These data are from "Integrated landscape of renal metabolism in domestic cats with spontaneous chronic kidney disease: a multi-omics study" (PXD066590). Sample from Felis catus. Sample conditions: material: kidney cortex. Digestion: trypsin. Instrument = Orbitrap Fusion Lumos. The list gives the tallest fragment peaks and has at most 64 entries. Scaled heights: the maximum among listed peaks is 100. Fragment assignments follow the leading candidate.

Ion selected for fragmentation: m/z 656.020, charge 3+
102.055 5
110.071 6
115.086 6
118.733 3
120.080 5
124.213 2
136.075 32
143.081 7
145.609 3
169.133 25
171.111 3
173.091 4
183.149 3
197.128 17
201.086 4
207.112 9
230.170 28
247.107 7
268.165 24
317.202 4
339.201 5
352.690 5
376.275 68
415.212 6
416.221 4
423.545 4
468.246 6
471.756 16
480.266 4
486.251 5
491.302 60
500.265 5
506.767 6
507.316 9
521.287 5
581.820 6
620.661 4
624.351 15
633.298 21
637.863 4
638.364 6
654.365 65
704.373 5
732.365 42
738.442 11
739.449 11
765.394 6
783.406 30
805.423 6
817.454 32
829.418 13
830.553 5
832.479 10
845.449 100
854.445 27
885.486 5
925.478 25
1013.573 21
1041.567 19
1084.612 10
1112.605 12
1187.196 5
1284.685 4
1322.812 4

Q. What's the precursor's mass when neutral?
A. With 1.00728 as the proton mass, (m/z − 1.00728) × 3 = 1965.038 Da.

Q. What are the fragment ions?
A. 376.28 -> y1 +K[TMT6plex], 491.30 -> y2 +D, 654.37 -> y3 +Y, 783.41 -> y4 +E, 854.45 -> y5 +A, 925.48 -> y6 +A, 633.30 -> b5, 732.37 -> b6 +V, 845.45 -> b7 +I, 471.76 -> b8++ +P, 1041.57 -> b9 +V, 521.29 -> b9++, 1112.61 -> b10 +A, 765.39 -> y4-H2O, 486.25 -> b4-H2O, 704.37 -> a6, 817.45 -> a7, 1013.57 -> a9, 1084.61 -> a10, 115.09 -> internal AA-CO, 143.08 -> internal AA, 169.13 -> internal PV-CO, 171.11 -> internal VA, 173.09 -> internal AE-CO, 197.13 -> internal PV, 201.09 -> internal AE, 268.17 -> internal PVA, 339.20 -> internal PVAA, 468.25 -> internal PVAAE, 102.06 -> imm E, 120.08 -> imm F, 136.08 -> imm Y, 230.17 -> cleaved tag

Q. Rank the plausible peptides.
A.
* FAREEVIPVAAEYDK[TMT6plex] (secure)

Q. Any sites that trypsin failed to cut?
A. No cut occurred after R3, so the count is 1.

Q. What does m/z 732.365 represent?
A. Identity of m/z 732.365: b6 - the first 6 residues (FAREEV), charge 1+.

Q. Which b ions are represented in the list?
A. b5, b6, b7, b8, b9 and b10.